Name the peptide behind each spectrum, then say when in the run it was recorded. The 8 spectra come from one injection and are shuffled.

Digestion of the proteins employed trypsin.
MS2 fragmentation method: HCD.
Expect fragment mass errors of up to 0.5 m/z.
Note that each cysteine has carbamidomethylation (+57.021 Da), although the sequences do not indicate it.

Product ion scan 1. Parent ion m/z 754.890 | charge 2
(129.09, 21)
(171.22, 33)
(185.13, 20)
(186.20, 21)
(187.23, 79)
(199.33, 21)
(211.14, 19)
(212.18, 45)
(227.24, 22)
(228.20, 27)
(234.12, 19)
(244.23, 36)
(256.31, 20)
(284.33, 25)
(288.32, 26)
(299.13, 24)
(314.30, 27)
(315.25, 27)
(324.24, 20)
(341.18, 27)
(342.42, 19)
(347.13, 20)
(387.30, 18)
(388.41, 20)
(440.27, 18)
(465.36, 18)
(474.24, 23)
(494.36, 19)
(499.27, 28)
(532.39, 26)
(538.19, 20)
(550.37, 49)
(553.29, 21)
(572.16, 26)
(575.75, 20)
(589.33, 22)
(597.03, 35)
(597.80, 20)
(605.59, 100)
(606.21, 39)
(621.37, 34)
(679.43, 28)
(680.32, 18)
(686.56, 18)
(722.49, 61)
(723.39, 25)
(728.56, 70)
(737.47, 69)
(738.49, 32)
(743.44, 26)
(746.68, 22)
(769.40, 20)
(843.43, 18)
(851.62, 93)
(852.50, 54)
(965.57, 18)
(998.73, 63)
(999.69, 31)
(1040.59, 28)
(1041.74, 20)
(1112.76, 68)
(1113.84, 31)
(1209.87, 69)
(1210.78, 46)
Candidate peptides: {"LGEPNFETAYVLR": 0.99}
Matched peaks:
(129.09, 21) ?
(171.22, 33) b2
(185.13, 20) ?
(186.20, 21) ?
(187.23, 79) ?
(199.33, 21) ?
(211.14, 19) ?
(212.18, 45) ?
(227.24, 22) ?
(228.20, 27) ?
(234.12, 19) ?
(244.23, 36) ?
(256.31, 20) ?
(284.33, 25) ?
(288.32, 26) y2
(299.13, 24) ?
(314.30, 27) ?
(315.25, 27) ?
(324.24, 20) ?
(341.18, 27) ?
(342.42, 19) ?
(347.13, 20) ?
(387.30, 18) y3
(388.41, 20) ?
(440.27, 18) ?
(465.36, 18) ?
(474.24, 23) ?
(494.36, 19) b5-NH3
(499.27, 28) ?
(532.39, 26) y4-H2O
(538.19, 20) ?
(550.37, 49) y4
(553.29, 21) ?
(572.16, 26) ?
(575.75, 20) ?
(589.33, 22) ?
(597.03, 35) ?
(597.80, 20) ?
(605.59, 100) y10++
(606.21, 39) ?
(621.37, 34) y5
(679.43, 28) ?
(680.32, 18) ?
(686.56, 18) ?
(722.49, 61) y6
(723.39, 25) y6 isotope
(728.56, 70) ?
(737.47, 69) ?
(738.49, 32) ?
(743.44, 26) ?
(746.68, 22) ?
(769.40, 20) b7-H2O
(843.43, 18) ?
(851.62, 93) y7
(852.50, 54) y7 isotope
(965.57, 18) ?
(998.73, 63) y8
(999.69, 31) y8 isotope
(1040.59, 28) ?
(1041.74, 20) ?
(1112.76, 68) y9
(1113.84, 31) y9 isotope
(1209.87, 69) y10
(1210.78, 46) y10 isotope
Recorded at 83.5 min

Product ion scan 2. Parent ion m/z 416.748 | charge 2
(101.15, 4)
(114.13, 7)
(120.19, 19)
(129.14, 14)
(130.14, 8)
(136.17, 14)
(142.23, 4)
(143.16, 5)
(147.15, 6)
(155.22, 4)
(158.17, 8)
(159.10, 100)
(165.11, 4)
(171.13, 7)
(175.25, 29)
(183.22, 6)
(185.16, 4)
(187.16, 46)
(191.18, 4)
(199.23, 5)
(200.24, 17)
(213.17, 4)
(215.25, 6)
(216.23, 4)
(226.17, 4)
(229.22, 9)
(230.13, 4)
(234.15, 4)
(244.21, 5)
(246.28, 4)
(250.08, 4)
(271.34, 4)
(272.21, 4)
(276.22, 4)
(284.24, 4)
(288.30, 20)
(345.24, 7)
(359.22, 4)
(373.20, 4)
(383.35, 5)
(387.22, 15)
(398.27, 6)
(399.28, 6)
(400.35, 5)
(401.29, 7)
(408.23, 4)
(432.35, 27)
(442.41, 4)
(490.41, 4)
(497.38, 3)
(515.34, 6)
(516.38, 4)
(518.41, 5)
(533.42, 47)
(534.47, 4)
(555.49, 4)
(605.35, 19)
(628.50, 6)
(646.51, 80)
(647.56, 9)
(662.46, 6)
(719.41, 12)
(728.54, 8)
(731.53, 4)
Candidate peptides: {"SVLTSVAR": 0.99}
Matched peaks:
(101.15, 4) ?
(114.13, 7) ?
(120.19, 19) ?
(129.14, 14) ?
(130.14, 8) ?
(136.17, 14) ?
(142.23, 4) ?
(143.16, 5) ?
(147.15, 6) ?
(155.22, 4) ?
(158.17, 8) y1-NH3
(159.10, 100) a2
(165.11, 4) ?
(171.13, 7) ?
(175.25, 29) y1
(183.22, 6) ?
(185.16, 4) ?
(187.16, 46) b2
(191.18, 4) ?
(199.23, 5) ?
(200.24, 17) ?
(213.17, 4) ?
(215.25, 6) ?
(216.23, 4) ?
(226.17, 4) ?
(229.22, 9) y2-NH3
(230.13, 4) ?
(234.15, 4) ?
(244.21, 5) ?
(246.28, 4) y2
(250.08, 4) ?
(271.34, 4) ?
(272.21, 4) ?
(276.22, 4) ?
(284.24, 4) ?
(288.30, 20) ?
(345.24, 7) y3
(359.22, 4) ?
(373.20, 4) ?
(383.35, 5) b4-H2O
(387.22, 15) ?
(398.27, 6) ?
(399.28, 6) ?
(400.35, 5) ?
(401.29, 7) b4
(408.23, 4) ?
(432.35, 27) y4
(442.41, 4) ?
(490.41, 4) ?
(497.38, 3) ?
(515.34, 6) y5-H2O
(516.38, 4) ?
(518.41, 5) ?
(533.42, 47) y5
(534.47, 4) y5 isotope
(555.49, 4) ?
(605.35, 19) ?
(628.50, 6) y6-H2O
(646.51, 80) y6
(647.56, 9) y6 isotope
(662.46, 6) ?
(719.41, 12) ?
(728.54, 8) y7-NH3
(731.53, 4) ?
Recorded at 38.4 min

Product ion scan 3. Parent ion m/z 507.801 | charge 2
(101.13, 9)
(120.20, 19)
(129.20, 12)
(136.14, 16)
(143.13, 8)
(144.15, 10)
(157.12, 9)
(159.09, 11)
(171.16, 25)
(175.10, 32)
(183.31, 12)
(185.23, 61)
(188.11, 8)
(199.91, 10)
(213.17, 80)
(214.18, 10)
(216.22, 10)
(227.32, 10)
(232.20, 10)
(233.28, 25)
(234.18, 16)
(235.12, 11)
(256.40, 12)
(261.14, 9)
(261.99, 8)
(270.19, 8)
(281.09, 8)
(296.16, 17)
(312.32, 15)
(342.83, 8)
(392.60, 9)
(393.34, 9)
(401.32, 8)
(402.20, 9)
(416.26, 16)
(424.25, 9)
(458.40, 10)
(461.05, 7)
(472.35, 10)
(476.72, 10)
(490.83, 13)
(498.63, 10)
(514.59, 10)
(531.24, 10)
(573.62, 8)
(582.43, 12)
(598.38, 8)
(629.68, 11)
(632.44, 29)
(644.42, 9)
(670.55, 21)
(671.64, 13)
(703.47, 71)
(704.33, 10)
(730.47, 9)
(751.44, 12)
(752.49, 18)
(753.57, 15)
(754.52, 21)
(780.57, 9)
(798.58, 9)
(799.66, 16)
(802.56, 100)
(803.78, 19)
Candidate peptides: {"VLVATDIAGR": 0.99}
Matched peaks:
(101.13, 9) ?
(120.20, 19) ?
(129.20, 12) ?
(136.14, 16) ?
(143.13, 8) ?
(144.15, 10) ?
(157.12, 9) ?
(159.09, 11) ?
(171.16, 25) ?
(175.10, 32) y1
(183.31, 12) ?
(185.23, 61) a2
(188.11, 8) ?
(199.91, 10) ?
(213.17, 80) b2
(214.18, 10) ?
(216.22, 10) ?
(227.32, 10) ?
(232.20, 10) y2
(233.28, 25) ?
(234.18, 16) ?
(235.12, 11) ?
(256.40, 12) ?
(261.14, 9) ?
(261.99, 8) ?
(270.19, 8) ?
(281.09, 8) ?
(296.16, 17) ?
(312.32, 15) b3
(342.83, 8) ?
(392.60, 9) ?
(393.34, 9) ?
(401.32, 8) ?
(402.20, 9) ?
(416.26, 16) y4
(424.25, 9) ?
(458.40, 10) y9++
(461.05, 7) ?
(472.35, 10) ?
(476.72, 10) ?
(490.83, 13) ?
(498.63, 10) ?
(514.59, 10) ?
(531.24, 10) y5
(573.62, 8) ?
(582.43, 12) ?
(598.38, 8) ?
(629.68, 11) ?
(632.44, 29) y6
(644.42, 9) ?
(670.55, 21) ?
(671.64, 13) ?
(703.47, 71) y7
(704.33, 10) y7 isotope
(730.47, 9) ?
(751.44, 12) ?
(752.49, 18) ?
(753.57, 15) ?
(754.52, 21) ?
(780.57, 9) ?
(798.58, 9) ?
(799.66, 16) ?
(802.56, 100) y8
(803.78, 19) ?
Recorded at 50.6 min

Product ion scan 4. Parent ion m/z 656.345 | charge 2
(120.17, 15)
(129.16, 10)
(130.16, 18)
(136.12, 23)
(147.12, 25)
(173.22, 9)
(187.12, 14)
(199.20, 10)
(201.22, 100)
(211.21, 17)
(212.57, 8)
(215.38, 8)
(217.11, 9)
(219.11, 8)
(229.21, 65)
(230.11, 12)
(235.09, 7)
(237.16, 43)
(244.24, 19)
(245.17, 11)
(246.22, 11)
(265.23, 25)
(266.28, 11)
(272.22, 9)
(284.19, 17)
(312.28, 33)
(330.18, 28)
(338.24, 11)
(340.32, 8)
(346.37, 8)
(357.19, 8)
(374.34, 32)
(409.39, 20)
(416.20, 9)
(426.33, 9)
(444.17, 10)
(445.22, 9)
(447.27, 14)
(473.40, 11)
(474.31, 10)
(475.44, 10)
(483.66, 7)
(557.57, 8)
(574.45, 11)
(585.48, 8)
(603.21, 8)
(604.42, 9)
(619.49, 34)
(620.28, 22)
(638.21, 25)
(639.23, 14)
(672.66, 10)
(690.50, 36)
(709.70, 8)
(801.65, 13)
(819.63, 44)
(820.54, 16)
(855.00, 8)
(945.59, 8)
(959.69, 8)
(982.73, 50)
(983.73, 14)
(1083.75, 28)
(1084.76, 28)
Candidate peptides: {"DLTYEAPLYVK": 0.99}
Matched peaks:
(120.17, 15) ?
(129.16, 10) y1-H2O
(130.16, 18) y1-NH3
(136.12, 23) imm Y
(147.12, 25) y1
(173.22, 9) ?
(187.12, 14) ?
(199.20, 10) ?
(201.22, 100) a2
(211.21, 17) b2-H2O
(212.57, 8) ?
(215.38, 8) ?
(217.11, 9) ?
(219.11, 8) ?
(229.21, 65) b2
(230.11, 12) ?
(235.09, 7) ?
(237.16, 43) ?
(244.24, 19) ?
(245.17, 11) ?
(246.22, 11) y2
(265.23, 25) ?
(266.28, 11) ?
(272.22, 9) ?
(284.19, 17) ?
(312.28, 33) b3-H2O
(330.18, 28) b3
(338.24, 11) ?
(340.32, 8) ?
(346.37, 8) ?
(357.19, 8) ?
(374.34, 32) ?
(409.39, 20) y3
(416.20, 9) ?
(426.33, 9) ?
(444.17, 10) ?
(445.22, 9) ?
(447.27, 14) ?
(473.40, 11) ?
(474.31, 10) ?
(475.44, 10) ?
(483.66, 7) ?
(557.57, 8) ?
(574.45, 11) ?
(585.48, 8) ?
(603.21, 8) ?
(604.42, 9) b5-H2O
(619.49, 34) y5
(620.28, 22) ?
(638.21, 25) ?
(639.23, 14) ?
(672.66, 10) ?
(690.50, 36) y6
(709.70, 8) ?
(801.65, 13) ?
(819.63, 44) y7
(820.54, 16) y7 isotope
(855.00, 8) ?
(945.59, 8) ?
(959.69, 8) ?
(982.73, 50) y8
(983.73, 14) y8 isotope
(1083.75, 28) y9
(1084.76, 28) ?
Recorded at 76.1 min

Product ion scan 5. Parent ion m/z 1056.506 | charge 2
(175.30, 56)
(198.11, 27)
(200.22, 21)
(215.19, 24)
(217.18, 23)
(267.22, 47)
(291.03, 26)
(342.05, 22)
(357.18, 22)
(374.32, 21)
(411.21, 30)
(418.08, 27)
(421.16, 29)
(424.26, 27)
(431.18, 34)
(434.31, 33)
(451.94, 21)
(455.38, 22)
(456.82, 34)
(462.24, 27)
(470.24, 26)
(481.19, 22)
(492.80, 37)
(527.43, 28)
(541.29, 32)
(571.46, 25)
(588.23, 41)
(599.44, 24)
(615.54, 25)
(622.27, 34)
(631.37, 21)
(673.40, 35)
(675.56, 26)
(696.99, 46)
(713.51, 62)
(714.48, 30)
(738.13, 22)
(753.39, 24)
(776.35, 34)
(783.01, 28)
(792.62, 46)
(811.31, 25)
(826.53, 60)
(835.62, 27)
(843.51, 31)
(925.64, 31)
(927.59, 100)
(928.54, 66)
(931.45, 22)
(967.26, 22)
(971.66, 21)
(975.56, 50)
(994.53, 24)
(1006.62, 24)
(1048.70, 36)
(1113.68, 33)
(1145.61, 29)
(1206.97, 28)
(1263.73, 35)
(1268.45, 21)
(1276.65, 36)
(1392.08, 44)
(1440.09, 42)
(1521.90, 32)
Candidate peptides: {"DVGSNTFDYWTINNQPIK": 0.99}
Matched peaks:
(175.30, 56) ?
(198.11, 27) b2-NH3
(200.22, 21) ?
(215.19, 24) b2
(217.18, 23) ?
(267.22, 47) ?
(291.03, 26) ?
(342.05, 22) ?
(357.18, 22) y3
(374.32, 21) ?
(411.21, 30) ?
(418.08, 27) ?
(421.16, 29) ?
(424.26, 27) ?
(431.18, 34) ?
(434.31, 33) ?
(451.94, 21) ?
(455.38, 22) b5-H2O
(456.82, 34) ?
(462.24, 27) ?
(470.24, 26) ?
(481.19, 22) ?
(492.80, 37) ?
(527.43, 28) ?
(541.29, 32) ?
(571.46, 25) ?
(588.23, 41) ?
(599.44, 24) y5
(615.54, 25) ?
(622.27, 34) ?
(631.37, 21) ?
(673.40, 35) ?
(675.56, 26) ?
(696.99, 46) ?
(713.51, 62) y6
(714.48, 30) y6 isotope
(738.13, 22) ?
(753.39, 24) ?
(776.35, 34) ?
(783.01, 28) ?
(792.62, 46) ?
(811.31, 25) ?
(826.53, 60) y7
(835.62, 27) ?
(843.51, 31) ?
(925.64, 31) ?
(927.59, 100) y8
(928.54, 66) y8 isotope
(931.45, 22) ?
(967.26, 22) ?
(971.66, 21) ?
(975.56, 50) ?
(994.53, 24) ?
(1006.62, 24) ?
(1048.70, 36) ?
(1113.68, 33) y9
(1145.61, 29) ?
(1206.97, 28) ?
(1263.73, 35) ?
(1268.45, 21) ?
(1276.65, 36) y10
(1392.08, 44) ?
(1440.09, 42) ?
(1521.90, 32) ?
Recorded at 96.4 min

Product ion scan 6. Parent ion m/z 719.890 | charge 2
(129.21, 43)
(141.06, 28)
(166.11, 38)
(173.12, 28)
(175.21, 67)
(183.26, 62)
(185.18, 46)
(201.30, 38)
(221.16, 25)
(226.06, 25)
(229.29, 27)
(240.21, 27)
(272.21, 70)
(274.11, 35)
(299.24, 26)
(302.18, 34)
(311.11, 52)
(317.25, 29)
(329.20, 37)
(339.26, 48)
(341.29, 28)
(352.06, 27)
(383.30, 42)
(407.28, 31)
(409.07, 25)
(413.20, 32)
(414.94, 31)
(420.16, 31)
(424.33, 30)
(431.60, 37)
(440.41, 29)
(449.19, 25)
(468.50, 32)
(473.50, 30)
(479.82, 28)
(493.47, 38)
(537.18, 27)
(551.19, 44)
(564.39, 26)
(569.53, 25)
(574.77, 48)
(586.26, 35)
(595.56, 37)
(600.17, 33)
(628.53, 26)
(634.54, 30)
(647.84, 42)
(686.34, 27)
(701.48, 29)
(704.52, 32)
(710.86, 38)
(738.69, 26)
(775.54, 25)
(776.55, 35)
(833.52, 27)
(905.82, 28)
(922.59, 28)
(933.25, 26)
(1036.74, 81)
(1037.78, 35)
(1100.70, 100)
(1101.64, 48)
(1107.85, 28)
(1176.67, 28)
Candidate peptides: {"LGPAPEVM[Oxidation]LSGVPR": 0.98}
Matched peaks:
(129.21, 43) ?
(141.06, 28) ?
(166.11, 38) ?
(173.12, 28) ?
(175.21, 67) y1
(183.26, 62) ?
(185.18, 46) ?
(201.30, 38) ?
(221.16, 25) ?
(226.06, 25) ?
(229.29, 27) ?
(240.21, 27) a3
(272.21, 70) y2
(274.11, 35) ?
(299.24, 26) ?
(302.18, 34) ?
(311.11, 52) ?
(317.25, 29) ?
(329.20, 37) ?
(339.26, 48) b4
(341.29, 28) ?
(352.06, 27) ?
(383.30, 42) ?
(407.28, 31) ?
(409.07, 25) ?
(413.20, 32) ?
(414.94, 31) ?
(420.16, 31) ?
(424.33, 30) ?
(431.60, 37) ?
(440.41, 29) ?
(449.19, 25) ?
(468.50, 32) ?
(473.50, 30) ?
(479.82, 28) ?
(493.47, 38) ?
(537.18, 27) ?
(551.19, 44) y10++
(564.39, 26) ?
(569.53, 25) ?
(574.77, 48) ?
(586.26, 35) ?
(595.56, 37) ?
(600.17, 33) ?
(628.53, 26) y6
(634.54, 30) ?
(647.84, 42) ?
(686.34, 27) ?
(701.48, 29) ?
(704.52, 32) ?
(710.86, 38) precursor-H2O++
(738.69, 26) ?
(775.54, 25) y7
(776.55, 35) ?
(833.52, 27) ?
(905.82, 28) ?
(922.59, 28) ?
(933.25, 26) ?
(1036.74, 81) ?
(1037.78, 35) ?
(1100.70, 100) y10
(1101.64, 48) y10 isotope
(1107.85, 28) ?
(1176.67, 28) ?
Recorded at 68.8 min

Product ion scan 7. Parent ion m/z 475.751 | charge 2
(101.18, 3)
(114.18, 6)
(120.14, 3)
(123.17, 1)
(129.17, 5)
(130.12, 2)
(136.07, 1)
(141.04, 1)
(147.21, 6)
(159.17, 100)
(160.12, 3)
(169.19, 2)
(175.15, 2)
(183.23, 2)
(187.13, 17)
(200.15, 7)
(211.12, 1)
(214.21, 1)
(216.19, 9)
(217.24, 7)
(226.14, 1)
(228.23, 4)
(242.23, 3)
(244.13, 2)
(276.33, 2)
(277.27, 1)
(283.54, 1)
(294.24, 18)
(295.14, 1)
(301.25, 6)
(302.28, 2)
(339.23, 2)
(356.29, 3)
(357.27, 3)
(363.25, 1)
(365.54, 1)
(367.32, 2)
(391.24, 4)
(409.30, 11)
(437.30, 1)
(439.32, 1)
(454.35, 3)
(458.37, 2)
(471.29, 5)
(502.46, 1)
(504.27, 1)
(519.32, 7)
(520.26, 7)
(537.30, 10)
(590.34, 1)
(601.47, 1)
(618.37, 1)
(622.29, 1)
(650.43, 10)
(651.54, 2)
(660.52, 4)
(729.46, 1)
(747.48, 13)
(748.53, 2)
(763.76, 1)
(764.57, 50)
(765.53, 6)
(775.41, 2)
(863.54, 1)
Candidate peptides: {"SVNLQDFK": 0.99}
Matched peaks:
(101.18, 3) ?
(114.18, 6) ?
(120.14, 3) imm F
(123.17, 1) ?
(129.17, 5) y1-H2O
(130.12, 2) ?
(136.07, 1) ?
(141.04, 1) ?
(147.21, 6) y1
(159.17, 100) a2
(160.12, 3) ?
(169.19, 2) ?
(175.15, 2) ?
(183.23, 2) ?
(187.13, 17) b2
(200.15, 7) ?
(211.12, 1) ?
(214.21, 1) ?
(216.19, 9) ?
(217.24, 7) ?
(226.14, 1) ?
(228.23, 4) ?
(242.23, 3) ?
(244.13, 2) ?
(276.33, 2) ?
(277.27, 1) ?
(283.54, 1) ?
(294.24, 18) y2
(295.14, 1) ?
(301.25, 6) b3
(302.28, 2) ?
(339.23, 2) ?
(356.29, 3) ?
(357.27, 3) ?
(363.25, 1) ?
(365.54, 1) ?
(367.32, 2) ?
(391.24, 4) y3-H2O
(409.30, 11) y3
(437.30, 1) ?
(439.32, 1) ?
(454.35, 3) ?
(458.37, 2) ?
(471.29, 5) ?
(502.46, 1) ?
(504.27, 1) ?
(519.32, 7) y4-H2O
(520.26, 7) y4-NH3
(537.30, 10) y4
(590.34, 1) ?
(601.47, 1) ?
(618.37, 1) ?
(622.29, 1) ?
(650.43, 10) y5
(651.54, 2) y5 isotope
(660.52, 4) ?
(729.46, 1) ?
(747.48, 13) y6-NH3
(748.53, 2) y6-NH3 isotope
(763.76, 1) ?
(764.57, 50) y6
(765.53, 6) y6 isotope
(775.41, 2) ?
(863.54, 1) ?
Recorded at 52.4 min

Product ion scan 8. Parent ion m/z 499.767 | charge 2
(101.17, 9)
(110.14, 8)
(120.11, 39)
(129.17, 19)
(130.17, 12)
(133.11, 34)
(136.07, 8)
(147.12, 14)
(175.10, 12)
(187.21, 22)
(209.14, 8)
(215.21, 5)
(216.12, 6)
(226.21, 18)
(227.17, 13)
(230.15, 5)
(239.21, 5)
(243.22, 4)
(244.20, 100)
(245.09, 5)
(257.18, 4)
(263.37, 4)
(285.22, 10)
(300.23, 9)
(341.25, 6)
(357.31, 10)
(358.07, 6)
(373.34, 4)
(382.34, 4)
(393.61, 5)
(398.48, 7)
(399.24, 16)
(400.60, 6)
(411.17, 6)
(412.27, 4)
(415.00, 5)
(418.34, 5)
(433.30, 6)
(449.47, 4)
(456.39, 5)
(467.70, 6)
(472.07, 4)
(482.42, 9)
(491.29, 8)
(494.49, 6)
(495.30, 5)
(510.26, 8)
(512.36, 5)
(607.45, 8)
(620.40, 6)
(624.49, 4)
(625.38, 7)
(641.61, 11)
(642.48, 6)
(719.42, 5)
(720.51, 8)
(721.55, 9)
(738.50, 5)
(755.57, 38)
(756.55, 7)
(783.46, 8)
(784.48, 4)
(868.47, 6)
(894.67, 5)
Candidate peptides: {"DQNGQVIPK": 0.99}
Matched peaks:
(101.17, 9) ?
(110.14, 8) ?
(120.11, 39) ?
(129.17, 19) y1-H2O
(130.17, 12) ?
(133.11, 34) ?
(136.07, 8) ?
(147.12, 14) y1
(175.10, 12) ?
(187.21, 22) ?
(209.14, 8) ?
(215.21, 5) ?
(216.12, 6) a2
(226.21, 18) b2-H2O or y2-H2O
(227.17, 13) ?
(230.15, 5) ?
(239.21, 5) ?
(243.22, 4) ?
(244.20, 100) b2 or y2
(245.09, 5) ?
(257.18, 4) ?
(263.37, 4) ?
(285.22, 10) ?
(300.23, 9) ?
(341.25, 6) b3-NH3
(357.31, 10) y3
(358.07, 6) ?
(373.34, 4) ?
(382.34, 4) ?
(393.61, 5) ?
(398.48, 7) ?
(399.24, 16) ?
(400.60, 6) ?
(411.17, 6) ?
(412.27, 4) ?
(415.00, 5) ?
(418.34, 5) ?
(433.30, 6) ?
(449.47, 4) ?
(456.39, 5) y4
(467.70, 6) ?
(472.07, 4) ?
(482.42, 9) ?
(491.29, 8) ?
(494.49, 6) ?
(495.30, 5) ?
(510.26, 8) ?
(512.36, 5) ?
(607.45, 8) ?
(620.40, 6) ?
(624.49, 4) ?
(625.38, 7) b6-NH3
(641.61, 11) y6
(642.48, 6) ?
(719.42, 5) ?
(720.51, 8) ?
(721.55, 9) ?
(738.50, 5) ?
(755.57, 38) y7
(756.55, 7) y7 isotope
(783.46, 8) ?
(784.48, 4) ?
(868.47, 6) ?
(894.67, 5) ?
Recorded at 27.3 min